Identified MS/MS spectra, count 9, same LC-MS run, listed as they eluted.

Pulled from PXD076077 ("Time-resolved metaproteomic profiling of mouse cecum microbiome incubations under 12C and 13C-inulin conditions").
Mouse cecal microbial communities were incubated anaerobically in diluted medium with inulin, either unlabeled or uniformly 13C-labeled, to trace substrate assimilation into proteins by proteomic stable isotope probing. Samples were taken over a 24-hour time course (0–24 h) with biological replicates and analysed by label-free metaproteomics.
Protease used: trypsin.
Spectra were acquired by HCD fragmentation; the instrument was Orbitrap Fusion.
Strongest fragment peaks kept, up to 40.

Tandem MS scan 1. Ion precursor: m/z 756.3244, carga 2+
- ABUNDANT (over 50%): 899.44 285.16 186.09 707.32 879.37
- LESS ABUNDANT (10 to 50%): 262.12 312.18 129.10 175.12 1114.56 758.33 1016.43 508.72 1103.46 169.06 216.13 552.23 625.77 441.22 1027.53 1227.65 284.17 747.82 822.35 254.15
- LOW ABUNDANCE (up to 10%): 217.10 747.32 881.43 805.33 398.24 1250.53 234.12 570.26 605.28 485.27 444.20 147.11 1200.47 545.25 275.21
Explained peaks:
y1 +R: 175.12
y2 +H: 312.18
y3 +E: 441.22
y4 +E: 570.26
y5 +H: 707.32
y6 +D: 822.35
y7 +G: 879.37
y8 +H: 1016.43
y8^2: 508.72
y9 +S: 1103.46
y9^2: 552.23
y10 +F: 1250.53
y10^2: 625.77
b2 +FN: 262.12
b7: 805.33
b10 +HEE: 1200.47
a2: 234.12
parent-18^2: 747.32
parent-17^2: 747.82
First choice: FNFSHGDHEEHR - very high, 99%
Modifications: none; Formula: C65H86N22O21; Share of listed intensity explained: 46%; Bonds covered: 10 of 11

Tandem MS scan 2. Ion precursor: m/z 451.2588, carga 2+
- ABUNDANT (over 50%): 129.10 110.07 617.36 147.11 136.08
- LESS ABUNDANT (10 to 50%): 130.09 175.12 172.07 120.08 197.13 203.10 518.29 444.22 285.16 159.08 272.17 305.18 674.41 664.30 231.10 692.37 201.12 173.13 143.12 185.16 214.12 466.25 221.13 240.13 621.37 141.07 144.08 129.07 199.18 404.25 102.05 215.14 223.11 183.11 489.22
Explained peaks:
y1 +K: 147.11
y3 +SA: 305.18
y4 +V: 404.25
y5 +N: 518.29
y6 +V: 617.36
b2 +NG: 172.07
b3 +I: 285.16
y1-18: 129.10
y1-17: 130.09
y2-17: 201.12
a2: 144.08
First choice: NGIVNVSAK - very high, 99%
Modifications: none; Formula: C38H68N12O13; Share of listed intensity explained: 40%; Bonds covered: 6 of 8

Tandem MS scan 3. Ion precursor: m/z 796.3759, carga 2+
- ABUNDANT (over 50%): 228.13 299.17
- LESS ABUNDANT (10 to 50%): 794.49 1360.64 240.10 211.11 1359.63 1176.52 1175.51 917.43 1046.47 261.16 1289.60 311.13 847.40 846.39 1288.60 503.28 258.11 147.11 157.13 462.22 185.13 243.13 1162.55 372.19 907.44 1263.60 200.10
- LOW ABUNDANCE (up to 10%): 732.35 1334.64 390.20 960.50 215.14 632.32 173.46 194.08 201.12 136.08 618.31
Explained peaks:
y1 +K: 147.11
y4 +DEA: 462.22
y6 +AV: 632.32
y8 +NT: 847.40
y9 +L: 960.50
y11 +SD: 1162.55
y12 +T: 1263.60
y13 +A: 1334.64
b2 +EQ: 258.11
y2-17: 201.12
b2-18: 240.10
b3-18: 311.13
First choice: EQATSDLNTAVDEAK - very high, 99%
Modifications: none; Formula: C64H106N18O29; Share of listed intensity explained: 21%; Bonds covered: 8 of 14

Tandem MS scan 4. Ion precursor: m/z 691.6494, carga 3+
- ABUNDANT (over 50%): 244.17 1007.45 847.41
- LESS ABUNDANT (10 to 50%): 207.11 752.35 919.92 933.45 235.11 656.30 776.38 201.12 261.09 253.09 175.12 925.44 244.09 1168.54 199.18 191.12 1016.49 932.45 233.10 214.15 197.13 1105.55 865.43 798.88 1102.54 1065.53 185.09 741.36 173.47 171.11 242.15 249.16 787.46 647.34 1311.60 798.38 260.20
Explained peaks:
y1 +R: 175.12
y10: 1065.53
y12 +MD: 1311.60
y12^2: 656.30
y14^2 +GL: 741.36
y15^2 +N: 798.38
y17^2 +NE: 919.92
b2 +YA: 235.11
a2: 207.11
y15^2 13C: 798.88
First choice: YANENGLMDGTSADKFSPR - high, 90%
Modifications: none; Formula: C87H133N25O32S; Share of listed intensity explained: 24%; Bonds covered: 6 of 18

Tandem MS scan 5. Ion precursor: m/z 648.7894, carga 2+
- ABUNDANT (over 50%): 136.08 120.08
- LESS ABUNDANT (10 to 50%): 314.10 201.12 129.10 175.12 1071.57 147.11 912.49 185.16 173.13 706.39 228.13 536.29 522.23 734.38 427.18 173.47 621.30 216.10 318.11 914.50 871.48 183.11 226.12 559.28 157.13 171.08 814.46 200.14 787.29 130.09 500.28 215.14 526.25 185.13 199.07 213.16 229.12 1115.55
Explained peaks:
y1 +R: 175.12
y4 +PID: 500.28
b2 +DI: 229.12
a2: 201.12
imm(F): 120.08
First choice: DINC[Carbamidomethyl]M[Oxidation]FPIDR - high, 90%
Modifications: carbamidomethylation on C4 and oxidation on M5; Formula: C54H85N15O18S2; Share of listed intensity explained: 17%; Bonds covered: 3 of 9

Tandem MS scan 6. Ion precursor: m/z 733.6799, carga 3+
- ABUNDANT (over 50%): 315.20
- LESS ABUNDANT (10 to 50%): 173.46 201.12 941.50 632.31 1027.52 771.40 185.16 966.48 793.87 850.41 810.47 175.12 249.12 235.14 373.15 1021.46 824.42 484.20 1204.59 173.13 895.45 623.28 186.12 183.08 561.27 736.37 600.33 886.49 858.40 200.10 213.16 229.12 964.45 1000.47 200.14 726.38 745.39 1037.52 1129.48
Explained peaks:
y9: 1129.48
y14^2: 793.87
y15^2 +I: 850.41
y18^2 +GNE: 1000.47
b2 +AQ: 200.10
b9: 858.40
b2-17: 183.08
First choice: AQGNEIGTSLVDDSKVDYC[Carbamidomethyl]K - high, 90%
Modifications: carbamidomethylation on C19; Formula: C91H147N25O36S; Share of listed intensity explained: 15%; Bonds covered: 5 of 19

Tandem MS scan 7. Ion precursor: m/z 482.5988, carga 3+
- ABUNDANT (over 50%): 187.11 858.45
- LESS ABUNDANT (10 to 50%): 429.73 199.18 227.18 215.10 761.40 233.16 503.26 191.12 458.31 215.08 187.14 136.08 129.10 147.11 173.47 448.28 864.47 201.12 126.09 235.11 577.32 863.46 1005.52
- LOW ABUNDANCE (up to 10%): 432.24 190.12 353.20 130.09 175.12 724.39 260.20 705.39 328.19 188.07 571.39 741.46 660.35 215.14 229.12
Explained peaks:
y1 +K: 147.11
y3^2 +PE: 187.11
y5 +MR: 660.35
y6 +T: 761.40
y7 +P: 858.45
y7^2: 429.73
y8 +F: 1005.52
y8^2: 503.26
b2 +DV: 215.10
b3 +L: 328.19
y1-18: 129.10
y1-17: 130.09
LL-28 internal: 199.18
LL internal: 227.18
First choice: DVLLFPTMRPEK - very high, 99%
Modifications: none; Formula: C66H108N16O18S; Share of listed intensity explained: 58%; Bonds covered: 8 of 11

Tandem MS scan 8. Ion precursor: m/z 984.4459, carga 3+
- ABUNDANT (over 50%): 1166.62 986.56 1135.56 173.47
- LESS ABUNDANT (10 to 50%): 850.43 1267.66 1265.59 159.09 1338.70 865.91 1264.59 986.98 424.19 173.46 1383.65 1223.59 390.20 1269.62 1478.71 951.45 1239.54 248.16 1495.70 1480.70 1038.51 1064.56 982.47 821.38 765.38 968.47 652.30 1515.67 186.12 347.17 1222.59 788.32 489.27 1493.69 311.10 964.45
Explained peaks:
y3 +NEK: 390.20
y4 +V: 489.27
y7 +PYT: 850.43
y9 +ST: 1038.51
y10 +P: 1135.56
y11 +S: 1222.59
b2 +M[Oxidation]Y: 311.10
b3 +I: 424.19
imm(W): 159.09
y11 13C: 1223.59
First choice: M[Oxidation]YIANATGC[Carbamidomethyl]SSIWGNSSPSTPYTVNEK - high, 90%
Modifications: oxidation on M1 and carbamidomethylation on C9; Formula: C126H191N33O45S2; Share of listed intensity explained: 25%; Bonds covered: 8 of 26

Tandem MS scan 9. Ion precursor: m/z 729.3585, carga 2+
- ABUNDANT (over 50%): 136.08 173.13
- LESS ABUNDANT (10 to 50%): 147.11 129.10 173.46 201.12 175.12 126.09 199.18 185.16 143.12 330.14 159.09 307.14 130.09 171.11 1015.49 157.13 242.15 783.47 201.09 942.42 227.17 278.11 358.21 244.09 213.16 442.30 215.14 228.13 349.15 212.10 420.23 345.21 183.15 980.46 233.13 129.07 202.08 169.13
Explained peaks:
y1 +K: 147.11
y2 +C[Carbamidomethyl]: 307.14
y3 +I: 420.23
y8: 1015.49
b2 +SN: 202.08
b3 +Q: 330.14
y1-18: 129.10
y1-17: 130.09
imm(Y): 136.08
First choice: SNQIFLDGYIC[Carbamidomethyl]K - very high, 99%
Modifications: carbamidomethylation on C11; Formula: C65H100N16O20S; Share of listed intensity explained: 32%; Bonds covered: 6 of 11